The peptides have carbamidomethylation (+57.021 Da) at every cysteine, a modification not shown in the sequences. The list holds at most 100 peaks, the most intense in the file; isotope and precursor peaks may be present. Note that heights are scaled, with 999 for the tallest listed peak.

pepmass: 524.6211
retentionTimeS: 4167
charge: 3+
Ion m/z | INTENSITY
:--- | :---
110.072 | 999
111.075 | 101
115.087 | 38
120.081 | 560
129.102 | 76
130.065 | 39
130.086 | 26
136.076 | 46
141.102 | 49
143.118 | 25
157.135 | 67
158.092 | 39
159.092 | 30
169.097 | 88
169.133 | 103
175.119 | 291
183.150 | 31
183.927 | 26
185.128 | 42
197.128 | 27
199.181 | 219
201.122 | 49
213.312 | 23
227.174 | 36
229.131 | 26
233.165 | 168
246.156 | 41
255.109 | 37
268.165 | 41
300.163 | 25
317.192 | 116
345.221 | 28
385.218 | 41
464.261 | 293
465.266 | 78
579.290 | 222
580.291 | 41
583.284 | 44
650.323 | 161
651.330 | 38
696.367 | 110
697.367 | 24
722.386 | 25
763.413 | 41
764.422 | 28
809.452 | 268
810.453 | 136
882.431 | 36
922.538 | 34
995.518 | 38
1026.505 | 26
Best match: ILDRPVDLADFAAR, 99%
Theoretical neutral mass: 1570.8467 Da
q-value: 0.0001
Neutral mass: 1570.841 Da
Peak identities:
imm. F 120.081
int. LA-CO 157.135
y(1)-NH3 158.092
int. PV-CO 169.133
y(1) 175.119
int. LA 185.128
int. PV 197.128
a(2) 199.181
b(2) 227.174
y(2)-NH3 229.131
y(2) 246.156
y(3)-NH3 300.163
y(3) 317.192
int. LDR 385.218
y(4) 464.261
y(4) M+1 465.266
y(5) 579.290
y(5) M+1 580.291
y(6) 650.323
y(6) M+1 651.330
y(7) 763.413
y(7) M+1 764.422
b(7) 809.452
b(7) M+1 810.453
b(8) 922.538

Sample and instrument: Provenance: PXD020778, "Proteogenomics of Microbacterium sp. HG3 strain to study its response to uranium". The sample material stems from Microbacterium sp. Conditions of this sample: strain: HG3. Digestion of the proteins employed trypsin. Analysis was carried out on Q Exactive HF.